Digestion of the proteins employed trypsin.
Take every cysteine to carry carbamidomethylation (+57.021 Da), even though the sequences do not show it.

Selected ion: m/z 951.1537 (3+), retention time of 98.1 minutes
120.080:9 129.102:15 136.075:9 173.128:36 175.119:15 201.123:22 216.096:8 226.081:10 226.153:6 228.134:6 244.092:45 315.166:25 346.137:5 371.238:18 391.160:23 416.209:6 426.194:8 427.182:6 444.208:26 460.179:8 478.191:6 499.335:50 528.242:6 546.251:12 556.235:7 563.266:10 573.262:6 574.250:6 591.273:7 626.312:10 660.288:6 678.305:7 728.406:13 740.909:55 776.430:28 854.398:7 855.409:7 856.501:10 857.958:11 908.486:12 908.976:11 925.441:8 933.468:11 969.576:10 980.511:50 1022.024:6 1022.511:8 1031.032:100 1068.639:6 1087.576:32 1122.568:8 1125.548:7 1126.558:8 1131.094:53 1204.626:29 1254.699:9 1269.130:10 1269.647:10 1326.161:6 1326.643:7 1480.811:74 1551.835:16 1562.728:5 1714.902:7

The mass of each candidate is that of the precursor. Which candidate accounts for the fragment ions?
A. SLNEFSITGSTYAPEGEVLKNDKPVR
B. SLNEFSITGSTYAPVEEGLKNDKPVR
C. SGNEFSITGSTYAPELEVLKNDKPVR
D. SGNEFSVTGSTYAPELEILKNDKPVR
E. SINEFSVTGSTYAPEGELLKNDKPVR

A, sequence SLNEFSITGSTYAPEGEVLKNDKPVR. Matched b and y fragment ions: 27 for A, 25 for B, 7 for C, 6 for D and 16 for E.

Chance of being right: 99%
Fragment assignments: 175.119 (y1), 371.238 (y3), 499.335 (y4), 728.406 (y6), 856.501 (y7), 969.576 (y8), 1068.639 (y9), 1254.699 (y11), 1480.811 (y13), 740.909 (y13++), 1551.835 (y14), 776.430 (y14++), 1714.902 (y15), 857.958 (y15++), 908.486 (y16++), 980.511 (y18++), 1031.032 (y19++), 1087.576 (y20++), 1131.094 (y21++), 1204.626 (y22++), 1269.130 (y23++), 1326.161 (y24++), 201.123 (b2), 315.166 (b3), 444.208 (b4), 591.273 (b5), 678.305 (b6), 1022.024 (y19-H2O++), 1022.511 (y19-NH3++), 1122.568 (y21-NH3++), 426.194 (b4-H2O), 427.182 (b4-NH3), 573.262 (b5-H2O), 574.250 (b5-NH3), 660.288 (b6-H2O), 173.128 (a2), 216.096 (int(NE-CO)), 226.081 (int(NE-H2O)), 226.153 (int(KP)), 228.134 (int(LN)), 244.092 (int(NE)), 391.160 (int(NEF)), 478.191 (int(NEFS)), 120.080 (imm. F), 136.075 (imm. Y)